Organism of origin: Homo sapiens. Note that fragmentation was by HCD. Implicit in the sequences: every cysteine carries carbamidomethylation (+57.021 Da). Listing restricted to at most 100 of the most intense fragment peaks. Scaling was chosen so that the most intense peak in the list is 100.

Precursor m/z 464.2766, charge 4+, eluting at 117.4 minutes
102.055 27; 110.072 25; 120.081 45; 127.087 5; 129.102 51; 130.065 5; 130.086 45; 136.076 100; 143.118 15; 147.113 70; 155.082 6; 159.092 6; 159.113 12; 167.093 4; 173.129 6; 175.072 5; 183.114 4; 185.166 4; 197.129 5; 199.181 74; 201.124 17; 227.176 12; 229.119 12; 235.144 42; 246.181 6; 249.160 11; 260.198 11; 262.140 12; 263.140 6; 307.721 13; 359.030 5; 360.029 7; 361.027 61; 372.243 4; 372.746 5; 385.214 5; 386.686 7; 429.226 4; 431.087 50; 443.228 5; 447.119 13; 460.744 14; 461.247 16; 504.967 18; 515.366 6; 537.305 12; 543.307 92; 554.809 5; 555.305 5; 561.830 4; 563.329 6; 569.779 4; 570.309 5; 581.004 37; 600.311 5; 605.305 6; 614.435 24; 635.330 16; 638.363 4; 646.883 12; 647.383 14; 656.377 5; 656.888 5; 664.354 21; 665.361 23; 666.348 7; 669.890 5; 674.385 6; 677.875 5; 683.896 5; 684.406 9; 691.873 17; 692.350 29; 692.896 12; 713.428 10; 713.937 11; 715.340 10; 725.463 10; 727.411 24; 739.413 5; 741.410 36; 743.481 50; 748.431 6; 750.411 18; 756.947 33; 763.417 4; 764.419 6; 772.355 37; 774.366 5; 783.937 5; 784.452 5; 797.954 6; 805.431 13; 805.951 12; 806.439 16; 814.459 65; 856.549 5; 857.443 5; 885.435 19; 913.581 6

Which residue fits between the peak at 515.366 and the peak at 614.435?
gap=99.069; residue=valine (V); residue mass=99.068

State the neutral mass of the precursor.
It comes to 1853.077 Da, via (m/z − 1.00728) × 4.

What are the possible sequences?
IIDSLRNEGIEVRLVK (prob. 0.99)

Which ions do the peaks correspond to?
102.055 imm E | 129.102 y1-H2O | 130.086 y1-NH3 | 147.113 y1 | 199.181 a2 | 227.176 b2 | 246.181 y2 | 307.721 y5++ | 372.243 y6++ | 504.967 y13+++ | 515.366 y4 | 543.307 y14+++ | 581.004 y15+++ | 614.435 y5 | 656.888 y11++ | 713.428 y12++ | 725.463 y6-H2O | 739.413 b13-H2O++ | 743.481 y6 | 748.431 y13-NH3++ | 756.947 y13++ | 805.951 y14-NH3++ | 814.459 y14++ | 913.581 y8